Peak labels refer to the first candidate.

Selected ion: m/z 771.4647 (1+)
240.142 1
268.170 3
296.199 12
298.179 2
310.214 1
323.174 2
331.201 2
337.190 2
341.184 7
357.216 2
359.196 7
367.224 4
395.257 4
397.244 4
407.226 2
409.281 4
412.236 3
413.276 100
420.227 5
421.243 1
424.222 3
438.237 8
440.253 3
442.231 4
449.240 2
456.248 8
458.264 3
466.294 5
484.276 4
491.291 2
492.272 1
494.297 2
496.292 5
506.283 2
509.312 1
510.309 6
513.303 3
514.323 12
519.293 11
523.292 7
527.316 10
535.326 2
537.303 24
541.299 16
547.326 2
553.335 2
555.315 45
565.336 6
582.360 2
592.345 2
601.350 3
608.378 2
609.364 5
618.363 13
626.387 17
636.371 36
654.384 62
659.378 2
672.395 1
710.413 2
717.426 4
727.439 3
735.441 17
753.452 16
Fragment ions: 296.199 [internal-PVV]; 298.179 [internal-TPV]; 331.201 [a4]; 341.184 [b4-H2O]; 359.196 [b4]; 397.244 [internal-TPVV]; 413.276 [y4]; 438.237 [b5-H2O]; 456.248 [b5]; 514.323 [y5]; 527.316 [a6]; 537.303 [b6-H2O]; 555.315 [b6]; 601.350 [y6]; 626.387 [a7]; 636.371 [b7-H2O]; 654.384 [b7]; 753.452 [precursor-H2O]
Peptide: IGSTPVVV
Confidence: 99%
Molecular formula: C35H62N8O11; Monoisotopic mass: 770.4538 Da; Mass error: +4.7 ppm; Share of listed intensity explained: 68%; Bond coverage: 6 of 7; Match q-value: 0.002; Observed mass: 770.457 Da

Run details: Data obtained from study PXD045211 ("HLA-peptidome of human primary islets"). Species of origin: Homo sapiens. Recorded for this sample: material: pancreatic islets; clinical group: non-diabetic donor; treatment: none (untreated); extract: HLA class I-bound peptides (W6/32 immunoprecipitation). Protease: none. The mass spectrometer used for acquisition was timsTOF SCP.